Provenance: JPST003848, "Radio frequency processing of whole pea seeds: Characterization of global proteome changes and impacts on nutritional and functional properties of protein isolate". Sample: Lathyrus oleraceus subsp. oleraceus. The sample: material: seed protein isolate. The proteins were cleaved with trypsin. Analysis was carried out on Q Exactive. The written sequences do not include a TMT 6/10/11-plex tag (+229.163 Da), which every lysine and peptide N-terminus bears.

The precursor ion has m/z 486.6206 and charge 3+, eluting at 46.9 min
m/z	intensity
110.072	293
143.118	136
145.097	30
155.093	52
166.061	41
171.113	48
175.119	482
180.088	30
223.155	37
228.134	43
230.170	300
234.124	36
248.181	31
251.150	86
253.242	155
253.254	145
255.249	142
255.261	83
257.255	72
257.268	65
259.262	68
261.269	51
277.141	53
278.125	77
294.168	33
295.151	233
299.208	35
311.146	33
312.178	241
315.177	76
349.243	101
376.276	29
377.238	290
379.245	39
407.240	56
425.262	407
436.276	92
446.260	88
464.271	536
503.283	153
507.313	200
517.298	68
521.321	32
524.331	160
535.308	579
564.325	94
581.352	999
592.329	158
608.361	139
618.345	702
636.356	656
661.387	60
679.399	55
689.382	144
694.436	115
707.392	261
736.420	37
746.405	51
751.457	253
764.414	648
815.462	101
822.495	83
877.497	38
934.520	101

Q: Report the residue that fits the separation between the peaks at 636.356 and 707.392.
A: Subtraction gives 71.036, which matches the residue mass of alanine (A) (71.037).

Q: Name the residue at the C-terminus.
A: R, that is, arginine.

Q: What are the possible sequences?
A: FSATAGLGVIHR (99%)

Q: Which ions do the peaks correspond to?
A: {"y5": 581.352, "b4-H2O": 618.345, "b4": 636.356, "b6": 764.414, "b3": 535.308, "b2": 464.271, "y1": 175.119, "y3": 425.262, "intact tag": 230.170, "Imm-H": 110.072, "b1": 377.238, "b5": 707.392, "y7": 751.457, "y2": 312.178, "y2-NH3": 295.151, "a3": 507.313, "y4": 524.331, "b5-H2O": 689.382, "a4": 608.361, "internal GL-CO": 143.118, "y6": 694.436, "a1": 349.243, "b8": 934.520, "y5-NH3": 564.325, "a2": 436.276, "b2-H2O": 446.260, "internal IH": 251.150, "y8": 822.495, "b3-H2O": 517.298, "internal GVIH": 407.240, "a5": 679.399, "b6-H2O": 746.405, "internal GL": 171.113, "internal GLG": 228.134, "b7": 877.497, "internal IH-CO": 223.155, "a6": 736.420, "y2-H2O": 294.168}